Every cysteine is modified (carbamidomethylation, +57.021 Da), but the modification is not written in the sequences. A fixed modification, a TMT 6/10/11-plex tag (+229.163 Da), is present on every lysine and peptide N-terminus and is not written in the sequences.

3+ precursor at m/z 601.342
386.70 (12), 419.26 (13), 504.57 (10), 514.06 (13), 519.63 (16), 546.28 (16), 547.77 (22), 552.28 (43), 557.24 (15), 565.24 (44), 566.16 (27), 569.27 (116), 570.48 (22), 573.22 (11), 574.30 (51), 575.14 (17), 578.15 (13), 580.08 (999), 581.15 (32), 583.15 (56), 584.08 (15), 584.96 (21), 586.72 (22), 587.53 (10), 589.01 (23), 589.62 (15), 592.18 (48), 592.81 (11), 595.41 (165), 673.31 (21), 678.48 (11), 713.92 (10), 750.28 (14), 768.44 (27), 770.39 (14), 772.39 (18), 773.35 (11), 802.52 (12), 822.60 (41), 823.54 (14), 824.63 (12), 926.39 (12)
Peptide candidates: {"ASSVVVSGTPIRRPM[Oxidation]": "75%", "something unlisted": "25%"}
Ions assigned:
* 565.24 = y10^2
* 574.30 = b4
* 673.31 = b5
* 768.44 = y6-NH3
* 595.41 = p-H2O^3

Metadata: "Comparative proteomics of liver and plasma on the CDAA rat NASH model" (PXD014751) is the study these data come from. The sample under study is from Rattus norvegicus. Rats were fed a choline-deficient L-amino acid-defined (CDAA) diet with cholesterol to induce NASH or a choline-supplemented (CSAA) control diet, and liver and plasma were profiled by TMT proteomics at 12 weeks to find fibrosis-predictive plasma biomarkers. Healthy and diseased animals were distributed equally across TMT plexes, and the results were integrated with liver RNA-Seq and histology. Sample conditions: strain: Han Wistar (RjHan:WI); time: 12 weeks on diet; diet: CDAA and CSAA animals mixed in one TMT plex. The protein sample was treated with trypsin for digestion. Spectra were acquired by CID fragmentation; the instrument was Orbitrap Fusion Lumos. Fragment tolerance: 0.5 m/z.